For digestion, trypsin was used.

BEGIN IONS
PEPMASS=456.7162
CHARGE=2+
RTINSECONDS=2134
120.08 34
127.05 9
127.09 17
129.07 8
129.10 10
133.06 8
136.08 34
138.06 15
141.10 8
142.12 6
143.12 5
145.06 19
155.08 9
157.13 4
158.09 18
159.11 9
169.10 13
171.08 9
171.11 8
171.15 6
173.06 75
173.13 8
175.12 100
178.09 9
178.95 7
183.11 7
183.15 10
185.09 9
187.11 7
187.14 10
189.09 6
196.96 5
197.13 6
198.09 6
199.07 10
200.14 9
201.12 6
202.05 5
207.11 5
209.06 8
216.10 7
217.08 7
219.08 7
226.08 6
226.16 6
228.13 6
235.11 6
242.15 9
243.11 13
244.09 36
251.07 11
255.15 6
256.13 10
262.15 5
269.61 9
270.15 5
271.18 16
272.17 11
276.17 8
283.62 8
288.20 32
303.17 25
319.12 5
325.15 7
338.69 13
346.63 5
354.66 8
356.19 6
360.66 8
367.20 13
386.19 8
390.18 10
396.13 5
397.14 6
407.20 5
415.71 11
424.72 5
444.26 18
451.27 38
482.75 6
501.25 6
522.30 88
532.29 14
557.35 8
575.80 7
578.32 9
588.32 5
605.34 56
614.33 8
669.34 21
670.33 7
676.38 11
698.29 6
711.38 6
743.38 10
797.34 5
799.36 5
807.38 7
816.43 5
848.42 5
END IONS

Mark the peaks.
- y1 +R, 175.12
- y2 +L, 288.20
- y3 +Y, 451.27
- y4 +A, 522.30
- y5 +M(ox), 669.34
- b2 +DG, 173.06
- b3 +A, 244.09
- y1-NH3, 158.09
- y2-NH3, 271.18
- y5-CH4SO, 605.34
- y6-CH4SO, 676.38
- b3-H2O, 226.08
- a2, 145.06
- a3, 216.10
- p-CH4SO^2, 424.72
- Imm-Y, 136.08

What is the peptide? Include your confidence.
* DGAM(ox)AYLR - 99%

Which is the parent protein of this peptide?
ubiquitinyl hydrolase 1 (PTSG_09392, F2UMH7, Salpingoeca rosetta), residues 774 to 781.

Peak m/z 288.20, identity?
That peak, m/z 288.20, is y2: the last 2 residues (LR), charge 1+.

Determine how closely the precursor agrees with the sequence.
The calculated m/z comes out at 456.7158, for an error of +0.8 ppm.